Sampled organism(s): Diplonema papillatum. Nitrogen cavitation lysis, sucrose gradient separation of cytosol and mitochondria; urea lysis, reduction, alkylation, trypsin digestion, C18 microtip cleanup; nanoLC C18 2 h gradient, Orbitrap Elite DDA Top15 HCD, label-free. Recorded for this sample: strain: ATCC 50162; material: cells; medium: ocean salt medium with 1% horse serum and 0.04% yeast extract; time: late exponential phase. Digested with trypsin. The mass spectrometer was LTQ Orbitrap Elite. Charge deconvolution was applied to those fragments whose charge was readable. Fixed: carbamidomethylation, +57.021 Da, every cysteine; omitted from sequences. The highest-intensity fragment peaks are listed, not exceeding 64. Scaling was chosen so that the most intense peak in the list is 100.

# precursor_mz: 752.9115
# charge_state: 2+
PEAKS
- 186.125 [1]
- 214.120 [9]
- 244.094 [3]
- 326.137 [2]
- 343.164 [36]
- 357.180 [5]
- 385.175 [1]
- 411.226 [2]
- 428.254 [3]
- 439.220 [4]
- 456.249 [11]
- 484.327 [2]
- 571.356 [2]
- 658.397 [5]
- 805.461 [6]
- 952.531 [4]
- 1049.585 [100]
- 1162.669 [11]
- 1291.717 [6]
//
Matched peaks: 186.13 a2; 214.12 b2; 244.09 internal NE; 326.14 b3-NH3; 343.16 b3; 357.18 internal NEL; 428.25 a4; 439.22 b4-NH3; 456.25 b4; 484.33 y4; 571.36 y5; 658.40 y6; 805.46 y7; 952.53 y8; 1049.59 y9; 1162.67 y10; 1291.72 y11
Leading candidate: VNELPFFSSPVRL
Estimated confidence: firm
Next best: n/a
PTMs: none
Precursor error: -0.1 ppm
Matched intensity: 98%
Backbone bonds with an ion: 8 of 12
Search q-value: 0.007
Precursor neutral mass: 1503.808 Da
Residues whose order the peaks leave open: V1-N2, P10-L13